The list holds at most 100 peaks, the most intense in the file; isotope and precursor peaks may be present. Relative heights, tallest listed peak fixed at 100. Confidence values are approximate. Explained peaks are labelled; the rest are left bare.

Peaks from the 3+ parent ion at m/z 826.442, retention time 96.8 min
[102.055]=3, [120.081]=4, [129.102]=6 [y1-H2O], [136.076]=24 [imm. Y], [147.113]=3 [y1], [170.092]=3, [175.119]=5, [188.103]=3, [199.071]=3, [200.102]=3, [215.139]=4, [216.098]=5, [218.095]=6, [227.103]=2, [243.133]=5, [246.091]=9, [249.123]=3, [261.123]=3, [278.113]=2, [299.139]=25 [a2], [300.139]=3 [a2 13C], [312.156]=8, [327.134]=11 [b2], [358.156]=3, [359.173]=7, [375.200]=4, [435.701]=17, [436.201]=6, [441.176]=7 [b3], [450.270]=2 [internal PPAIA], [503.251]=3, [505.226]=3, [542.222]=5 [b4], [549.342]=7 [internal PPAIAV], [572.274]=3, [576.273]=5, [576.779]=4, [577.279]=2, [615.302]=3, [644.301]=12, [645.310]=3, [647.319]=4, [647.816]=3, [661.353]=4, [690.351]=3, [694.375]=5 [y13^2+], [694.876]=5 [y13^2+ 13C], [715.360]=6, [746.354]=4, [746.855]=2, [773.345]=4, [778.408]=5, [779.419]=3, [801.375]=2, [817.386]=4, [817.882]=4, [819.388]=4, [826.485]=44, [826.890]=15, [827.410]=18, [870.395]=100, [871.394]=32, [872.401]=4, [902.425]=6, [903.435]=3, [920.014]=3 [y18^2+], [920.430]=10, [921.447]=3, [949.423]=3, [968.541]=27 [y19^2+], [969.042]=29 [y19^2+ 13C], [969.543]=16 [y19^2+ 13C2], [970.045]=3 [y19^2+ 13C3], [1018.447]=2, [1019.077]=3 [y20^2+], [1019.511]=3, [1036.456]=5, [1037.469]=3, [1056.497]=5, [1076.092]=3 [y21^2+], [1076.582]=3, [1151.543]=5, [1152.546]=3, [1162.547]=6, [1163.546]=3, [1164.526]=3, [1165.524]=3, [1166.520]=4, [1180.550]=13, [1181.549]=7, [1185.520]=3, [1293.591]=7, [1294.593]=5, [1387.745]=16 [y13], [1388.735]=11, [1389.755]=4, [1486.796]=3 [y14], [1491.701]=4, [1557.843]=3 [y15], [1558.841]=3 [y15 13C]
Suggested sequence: YYNTPPAIAVPK(+57.02)DSTISDVAGLK
Certainty: 30%
Measured neutral mass: 2476.304 Da

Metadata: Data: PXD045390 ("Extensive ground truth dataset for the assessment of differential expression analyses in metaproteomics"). Enzyme: trypsin. Tandem mass spectra were obtained on Orbitrap Exploris 480 by means of HCD fragmentation.